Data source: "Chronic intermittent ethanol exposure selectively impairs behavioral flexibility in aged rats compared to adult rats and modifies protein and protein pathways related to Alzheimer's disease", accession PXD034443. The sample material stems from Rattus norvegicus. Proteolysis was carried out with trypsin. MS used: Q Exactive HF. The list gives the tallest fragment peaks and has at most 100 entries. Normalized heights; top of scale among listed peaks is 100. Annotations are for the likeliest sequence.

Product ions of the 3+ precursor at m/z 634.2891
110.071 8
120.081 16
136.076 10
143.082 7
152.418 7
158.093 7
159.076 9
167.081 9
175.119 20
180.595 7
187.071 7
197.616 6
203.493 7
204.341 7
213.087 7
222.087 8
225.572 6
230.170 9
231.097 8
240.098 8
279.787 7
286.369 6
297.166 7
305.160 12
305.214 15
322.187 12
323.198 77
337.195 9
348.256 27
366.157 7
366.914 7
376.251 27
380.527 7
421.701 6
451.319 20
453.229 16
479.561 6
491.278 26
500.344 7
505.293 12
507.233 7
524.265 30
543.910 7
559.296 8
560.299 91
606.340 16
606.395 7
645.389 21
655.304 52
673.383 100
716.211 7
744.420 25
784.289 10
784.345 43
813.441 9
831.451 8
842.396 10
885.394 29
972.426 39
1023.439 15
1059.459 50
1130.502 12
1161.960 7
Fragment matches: y1 (175.119), y2 (322.187), y3 (453.229), y4 (524.265), y5 (655.304), y6 (784.345), y7 (885.394), y8 (972.426), y9 (1059.459), y10 (1130.502), b1 (376.251), b2 (491.278), b5 (842.396), y1-17 (158.093), y2-17 (305.160), y4-17 (507.233), b3-98 (560.299), b4-98 (673.383), b5-98 (744.420), b6-98 (831.451), a1 (348.256), internal AS (159.076), internal TE-18 (213.087), internal TE (231.097), imm. F (120.081), cleaved tag (305.214)
Hits:
- [TMTpro]-ADS[Phospho]LASSTEMAMFR (confidence 0.99)
Mods: a TMTpro tag on the N-terminus and phosphorylation on S3
Elemental formula: C70[13C]7H127N18[15N]2O29PS2
Monoisotopic mass: 1899.8432 Da
Precursor mass error: +1.2 ppm
Matched intensity: 64%
Precursor neutral mass: 1899.845 Da
Order taken from the database: S3-L4